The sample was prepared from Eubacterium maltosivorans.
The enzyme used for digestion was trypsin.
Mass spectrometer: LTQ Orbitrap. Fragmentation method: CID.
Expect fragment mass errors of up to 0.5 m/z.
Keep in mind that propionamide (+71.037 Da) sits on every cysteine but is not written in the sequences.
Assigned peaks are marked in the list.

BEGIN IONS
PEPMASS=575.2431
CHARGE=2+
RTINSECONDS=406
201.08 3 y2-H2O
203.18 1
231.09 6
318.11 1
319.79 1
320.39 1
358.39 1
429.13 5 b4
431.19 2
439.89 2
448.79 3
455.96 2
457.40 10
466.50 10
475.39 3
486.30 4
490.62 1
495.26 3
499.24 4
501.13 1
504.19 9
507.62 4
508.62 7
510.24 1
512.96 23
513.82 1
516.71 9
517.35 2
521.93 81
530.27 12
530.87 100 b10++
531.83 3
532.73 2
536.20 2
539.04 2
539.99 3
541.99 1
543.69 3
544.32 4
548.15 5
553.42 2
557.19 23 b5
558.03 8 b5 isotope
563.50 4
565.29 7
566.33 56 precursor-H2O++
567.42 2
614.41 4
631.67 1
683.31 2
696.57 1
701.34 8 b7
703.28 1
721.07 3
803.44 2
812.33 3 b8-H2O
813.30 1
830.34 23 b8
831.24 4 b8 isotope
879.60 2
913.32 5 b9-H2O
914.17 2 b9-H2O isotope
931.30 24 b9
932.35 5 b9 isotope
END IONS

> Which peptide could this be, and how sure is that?
YGHAQGSETEA
Reliability: 99%

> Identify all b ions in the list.
b4, b5, b7, b8, b9 and b10.

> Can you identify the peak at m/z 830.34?
m/z 830.34 is b8: the first 8 residues (YGHAQGSE), charge 1+.

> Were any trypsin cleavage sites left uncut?
Zero.

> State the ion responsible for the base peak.
m/z 530.87 is b10++: the first 10 residues (YGHAQGSETE), charge 2+.